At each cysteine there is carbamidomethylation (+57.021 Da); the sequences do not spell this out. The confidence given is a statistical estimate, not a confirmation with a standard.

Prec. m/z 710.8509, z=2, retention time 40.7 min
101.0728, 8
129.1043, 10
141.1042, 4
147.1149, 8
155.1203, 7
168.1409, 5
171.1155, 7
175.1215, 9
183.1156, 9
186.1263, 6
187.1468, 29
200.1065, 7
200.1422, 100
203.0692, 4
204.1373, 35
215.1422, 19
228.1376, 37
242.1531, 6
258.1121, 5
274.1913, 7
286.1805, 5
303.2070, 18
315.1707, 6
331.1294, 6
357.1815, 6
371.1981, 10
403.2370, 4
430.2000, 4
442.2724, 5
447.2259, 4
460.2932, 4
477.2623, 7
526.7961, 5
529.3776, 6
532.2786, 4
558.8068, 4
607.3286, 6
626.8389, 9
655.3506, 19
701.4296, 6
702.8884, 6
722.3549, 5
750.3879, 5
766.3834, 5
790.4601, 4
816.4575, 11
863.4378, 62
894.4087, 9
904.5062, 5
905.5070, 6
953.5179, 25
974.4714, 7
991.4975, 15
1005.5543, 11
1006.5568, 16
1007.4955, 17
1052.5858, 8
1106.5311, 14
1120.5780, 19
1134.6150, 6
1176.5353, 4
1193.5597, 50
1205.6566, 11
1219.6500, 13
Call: NISDQPSFEEVR
ID confidence: 99%
Modified residues: none; Chemical formula: C60H93N17O23; Share of listed intensity explained: 44%; Protein: ATP synthase gamma chain (atpG, A0AAW8R6J2); Residues whose order the peaks leave open: N1-I2, S7-F8
Annotation: 200.1422 is a2+ | 863.4378 is y7+ | 1193.5597 is y10+ | 228.1376 is b2+ | 991.4975 is y8+ | 1106.5311 is y9+ | 175.1215 is y1+ | 101.0728 is immonium Q | 974.4714 is y8-NH3+ | 274.1913 is y2+ | 315.1707 is b3+ | 331.1294 is SDQ internal | 766.3834 is y6+ | 532.2786 is y4+ | 430.2000 is b4+ | 403.2370 is y3+ | 1176.5353 is y10-NH3+ | 203.0692 is SD internal

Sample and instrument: The sample: material: bacterial cells; medium: meat simulation medium; time: exponential growth phase. The protein sample was treated with trypsin for digestion. How were the spectra acquired? On Q Exactive HF-X, using HCD.